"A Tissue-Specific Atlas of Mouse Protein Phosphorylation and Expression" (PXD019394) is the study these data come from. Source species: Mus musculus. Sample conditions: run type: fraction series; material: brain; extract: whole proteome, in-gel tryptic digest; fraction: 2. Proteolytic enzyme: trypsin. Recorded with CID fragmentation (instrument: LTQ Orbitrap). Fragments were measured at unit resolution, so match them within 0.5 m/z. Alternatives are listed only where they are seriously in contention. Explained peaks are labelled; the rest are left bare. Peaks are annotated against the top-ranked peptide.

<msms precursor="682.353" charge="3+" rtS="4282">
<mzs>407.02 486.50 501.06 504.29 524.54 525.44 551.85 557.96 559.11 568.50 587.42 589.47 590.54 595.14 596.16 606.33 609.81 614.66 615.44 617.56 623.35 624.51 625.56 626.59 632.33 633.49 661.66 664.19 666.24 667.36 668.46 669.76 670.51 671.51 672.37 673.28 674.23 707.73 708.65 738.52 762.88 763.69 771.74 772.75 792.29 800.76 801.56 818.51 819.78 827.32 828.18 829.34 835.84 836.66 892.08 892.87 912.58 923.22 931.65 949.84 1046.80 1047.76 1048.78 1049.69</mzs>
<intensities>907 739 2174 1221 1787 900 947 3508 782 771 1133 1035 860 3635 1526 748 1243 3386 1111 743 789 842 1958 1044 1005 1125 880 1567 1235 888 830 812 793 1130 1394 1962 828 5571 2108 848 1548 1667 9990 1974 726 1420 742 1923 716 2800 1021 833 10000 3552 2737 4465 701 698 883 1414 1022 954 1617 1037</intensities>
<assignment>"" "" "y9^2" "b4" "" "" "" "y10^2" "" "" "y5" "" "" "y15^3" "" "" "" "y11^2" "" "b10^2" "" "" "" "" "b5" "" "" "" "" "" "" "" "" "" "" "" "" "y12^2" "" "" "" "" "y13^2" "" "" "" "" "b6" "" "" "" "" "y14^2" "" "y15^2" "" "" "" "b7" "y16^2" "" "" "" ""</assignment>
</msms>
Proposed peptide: FDIQQWLNSTKPPLSDR, very high
Modifications: none | Formula: C92H141N25O28 | Monoisotopic mass: 2044.0378 Da | Share of listed intensity explained: 44% | Cleavages seen: 10 of 16 | Taxon: Mus musculus | Precursor neutral mass: 2044.037 Da | Residues whose order the peaks leave open: S9-T10, K11-P12, P13-R17